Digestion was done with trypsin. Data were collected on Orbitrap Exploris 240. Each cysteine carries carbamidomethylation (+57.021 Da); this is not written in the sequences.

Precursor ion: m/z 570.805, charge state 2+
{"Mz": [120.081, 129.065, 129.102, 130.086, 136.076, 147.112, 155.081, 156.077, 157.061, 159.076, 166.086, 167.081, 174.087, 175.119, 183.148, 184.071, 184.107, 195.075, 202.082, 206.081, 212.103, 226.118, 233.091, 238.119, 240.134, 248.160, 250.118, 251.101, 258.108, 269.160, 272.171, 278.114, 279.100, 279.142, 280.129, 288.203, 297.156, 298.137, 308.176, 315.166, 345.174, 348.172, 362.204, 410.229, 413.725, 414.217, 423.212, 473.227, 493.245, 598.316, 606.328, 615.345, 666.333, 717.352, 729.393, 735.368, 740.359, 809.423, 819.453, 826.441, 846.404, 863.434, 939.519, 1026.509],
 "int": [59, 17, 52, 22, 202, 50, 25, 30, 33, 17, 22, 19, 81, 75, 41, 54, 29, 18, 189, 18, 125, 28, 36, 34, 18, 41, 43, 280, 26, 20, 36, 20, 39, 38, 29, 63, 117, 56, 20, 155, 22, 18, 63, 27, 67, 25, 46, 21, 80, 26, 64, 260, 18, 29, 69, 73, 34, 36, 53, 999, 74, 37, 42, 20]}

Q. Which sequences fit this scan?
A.
1. NSLPNPTELR [confident, 99%]

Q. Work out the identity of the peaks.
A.
- y7+, 826.441
- y5+, 615.345
- b2+, 202.082
- b3+, 315.166
- int PN, 212.103
- b3-H2O+, 297.156
- a2+, 174.087
- y1+, 175.119
- y6+, 729.393
- y7++, 413.725
- y2+, 288.203
- b3-NH3+, 298.137
- b2-H2O+, 184.071
- y8+, 939.519
- int PN-CO, 184.107
- y5-NH3+, 598.316
- y5++, 308.176

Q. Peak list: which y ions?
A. y1, y2, y5, y6, y7 and y8.

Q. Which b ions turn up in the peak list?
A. b2 and b3.

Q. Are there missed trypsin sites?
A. Missed cleavages: none.

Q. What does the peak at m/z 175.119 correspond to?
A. m/z 175.119 is identified as y1+, representing the last residue (R), charge 1+.